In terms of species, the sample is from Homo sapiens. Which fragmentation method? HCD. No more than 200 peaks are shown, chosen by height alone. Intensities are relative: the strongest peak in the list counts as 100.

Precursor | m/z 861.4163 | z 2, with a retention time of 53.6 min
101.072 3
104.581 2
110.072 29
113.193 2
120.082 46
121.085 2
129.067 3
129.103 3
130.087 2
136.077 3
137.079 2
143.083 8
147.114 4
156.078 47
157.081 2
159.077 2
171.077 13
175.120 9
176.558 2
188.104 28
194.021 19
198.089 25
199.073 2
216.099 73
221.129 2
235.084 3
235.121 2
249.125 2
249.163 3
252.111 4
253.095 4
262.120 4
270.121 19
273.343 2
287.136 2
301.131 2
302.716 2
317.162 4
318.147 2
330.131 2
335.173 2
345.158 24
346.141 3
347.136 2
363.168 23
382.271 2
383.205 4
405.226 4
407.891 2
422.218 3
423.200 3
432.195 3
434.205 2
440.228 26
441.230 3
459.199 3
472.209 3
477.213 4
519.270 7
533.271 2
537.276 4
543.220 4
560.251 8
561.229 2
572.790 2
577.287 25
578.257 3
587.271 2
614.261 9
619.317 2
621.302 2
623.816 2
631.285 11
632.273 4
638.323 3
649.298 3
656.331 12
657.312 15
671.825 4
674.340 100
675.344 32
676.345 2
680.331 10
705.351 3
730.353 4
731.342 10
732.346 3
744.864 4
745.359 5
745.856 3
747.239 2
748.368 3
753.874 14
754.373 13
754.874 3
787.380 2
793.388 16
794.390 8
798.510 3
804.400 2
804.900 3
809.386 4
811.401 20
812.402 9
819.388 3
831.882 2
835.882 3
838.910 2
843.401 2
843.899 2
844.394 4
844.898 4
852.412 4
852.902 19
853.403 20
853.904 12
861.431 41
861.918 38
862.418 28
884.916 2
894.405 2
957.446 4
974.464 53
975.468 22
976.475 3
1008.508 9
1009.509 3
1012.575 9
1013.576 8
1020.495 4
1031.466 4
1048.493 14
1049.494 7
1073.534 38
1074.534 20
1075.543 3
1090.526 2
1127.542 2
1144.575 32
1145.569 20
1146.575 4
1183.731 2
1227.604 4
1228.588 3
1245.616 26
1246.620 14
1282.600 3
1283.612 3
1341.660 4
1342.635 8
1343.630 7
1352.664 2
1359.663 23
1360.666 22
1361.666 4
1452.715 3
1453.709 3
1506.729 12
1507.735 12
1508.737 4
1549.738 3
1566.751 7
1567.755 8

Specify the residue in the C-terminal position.
H = histidine.

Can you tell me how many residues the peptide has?
A total of 15 residues.

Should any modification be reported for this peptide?
No reportable modification.

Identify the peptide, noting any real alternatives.
NTFNTAVYHPHGLNH
Assignment confidence: firm, 99%

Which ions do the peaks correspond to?
674.340 y6+, 216.099 b2+, 974.464 y8+, 156.078 y1+, 120.082 imm F, 1073.534 y9+, 1144.575 y10+, 675.344 y6+ iso1, 110.072 imm H, 188.104 a2+, 1245.616 y11+, 440.228 y4+, 577.287 y5+, 198.089 b2-H2O+, 345.158 b3-H2O+, 1359.663 y12+, 363.168 b3+, 1360.666 y12+ iso1, 975.468 y8+ iso1, 1145.569 y10+ iso1, 1074.534 y9+ iso1, 853.403 precursor-NH3++ iso1, 811.401 y7+, 852.902 precursor-NH3++, 270.121 y2+, 657.312 y6-NH3+, 1048.493 b9+, 753.874 y13++, 1246.620 y11+ iso1, 754.373 y13++ iso1, 1507.735 y13+ iso1, 1506.729 y13+, 853.904 precursor-NH3++ iso2, 631.285 b6-H2O+, 731.342 b7-NH3+, 680.331 y12++, 812.402 y7+ iso1, 1342.635 y12-NH3+, 1567.755 b14+ iso1, 560.251 b5-H2O+, 1566.751 b14+, 1343.630 y12-NH3+ iso1, 519.270 internal PHGLN, 1049.494 b9+ iso1, 745.359 y13-NH3++, 1031.466 b9-NH3+, 1146.575 y10+ iso2, 1020.495 a9+, 383.205 y3+, 730.353 b7-H2O+, 632.273 b6-NH3+, 262.120 internal FN, 671.825 y12-NH3++, 1341.660 y12-H2O+, 1227.604 y11-H2O+, 1361.666 y12+ iso2, 744.864 y13-H2O++, 477.213 b4+, 253.095 y2-NH3+, 852.412 precursor-H2O++, 537.276 y9++, 957.446 y8-NH3+, 1508.737 y13+ iso2, 405.226 internal PHGL, 252.111 y2-H2O+, 649.298 b6+, 732.346 b7-NH3+ iso1, 1453.709 b13+ iso1, 578.257 b5+, 422.218 y4-H2O+, 136.077 imm Y, 1549.738 b14-NH3+, 1075.543 y9+ iso2, 1228.588 y11-NH3+, 459.199 b4-H2O+, 748.368 b7+, 423.200 y4-NH3+, 1283.612 b11+ iso1, 1282.600 b11+, 745.856 y13-NH3++ iso1, 441.230 y4+ iso1, 754.874 y13++ iso2, 1452.715 b13+, 804.900 y14++ iso1, 976.475 y8+ iso2, 346.141 b3-NH3+, 434.205 internal FNTA, 804.400 y14++, 335.173 a3+, 894.405 b8-NH3+, 121.085 imm F iso1, 221.129 internal TF-CO, 1127.542 b10-H2O+, 199.073 b2-NH3+, 572.790 y10++, 621.302 a6+, 249.125 internal TF, 235.121 internal HP, 301.131 internal YH, 287.136 internal NTA, 676.345 y6+ iso2, 561.229 b5-NH3+, 157.081 y1+ iso1

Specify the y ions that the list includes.
y1, y2, y3, y4, y5, y6, y7, y8, y9, y10, y11, y12, y13 and y14.

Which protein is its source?
Mucin-21 (MUC21, Q5SSG8), residues 510 to 524.

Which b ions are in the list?
b2, b3, b4, b5, b6, b7, b9, b11, b13 and b14.

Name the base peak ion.
The m/z 674.340 peak is y6+, meaning the last 6 residues (PHGLNH), charge 1+.